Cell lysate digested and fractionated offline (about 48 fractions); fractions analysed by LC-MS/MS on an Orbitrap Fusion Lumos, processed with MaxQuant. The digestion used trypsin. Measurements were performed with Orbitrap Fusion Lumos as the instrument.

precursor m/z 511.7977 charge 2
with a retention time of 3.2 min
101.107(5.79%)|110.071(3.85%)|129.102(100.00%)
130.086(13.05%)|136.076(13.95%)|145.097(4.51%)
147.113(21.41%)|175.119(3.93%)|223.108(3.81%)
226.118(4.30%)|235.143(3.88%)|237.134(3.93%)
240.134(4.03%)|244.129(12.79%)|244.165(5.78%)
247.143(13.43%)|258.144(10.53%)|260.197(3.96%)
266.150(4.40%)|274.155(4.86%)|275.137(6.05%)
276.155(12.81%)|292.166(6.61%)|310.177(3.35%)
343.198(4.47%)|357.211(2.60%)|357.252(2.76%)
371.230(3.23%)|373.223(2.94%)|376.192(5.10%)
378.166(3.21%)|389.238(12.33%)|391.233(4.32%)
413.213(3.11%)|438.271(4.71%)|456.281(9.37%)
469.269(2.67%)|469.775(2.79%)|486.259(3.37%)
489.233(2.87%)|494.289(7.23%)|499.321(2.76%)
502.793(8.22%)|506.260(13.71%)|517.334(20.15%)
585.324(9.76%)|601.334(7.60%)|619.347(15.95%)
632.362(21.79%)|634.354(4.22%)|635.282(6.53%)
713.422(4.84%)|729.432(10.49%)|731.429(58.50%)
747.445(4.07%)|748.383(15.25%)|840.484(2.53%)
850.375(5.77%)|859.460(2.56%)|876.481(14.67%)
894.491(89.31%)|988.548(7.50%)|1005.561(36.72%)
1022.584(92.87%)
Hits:
1) KYVDKLEK [0.99]
Formula: C47H79N11O14; Mass error: +0.0 ppm; Matched intensity: 75%; Precursor neutral mass: 1021.581 Da; Stretches of unproven order: none
Ion assignments: 101.107 = a1, 129.102 = y1-H2O, 130.086 = y1-NH3, 136.076 = Y immonium, 147.113 = y1, 244.129 = internal DK, 258.144 = y2-H2O, 274.155 = b2-H2O, 275.137 = b2-NH3, 276.155 = y2, 292.166 = b2, 343.198 = internal VDK, 357.211 = y6-H2O 2+, 371.230 = y3-H2O, 373.223 = b3-H2O, 378.166 = internal YVD, 389.238 = y3, 391.233 = b3, 456.281 = internal VDKL, 486.259 = internal DKLE, 489.233 = b4-NH3, 499.321 = y4-H2O, 502.793 = precursor-H2O 2+, 506.260 = b4, 517.334 = y4, 632.362 = y5, 634.354 = b5, 713.422 = y6-H2O, 729.432 = b6-H2O, 731.429 = y6, 747.445 = b6, 859.460 = b7-NH3, 876.481 = b7, 894.491 = y7, 1022.584 = precursor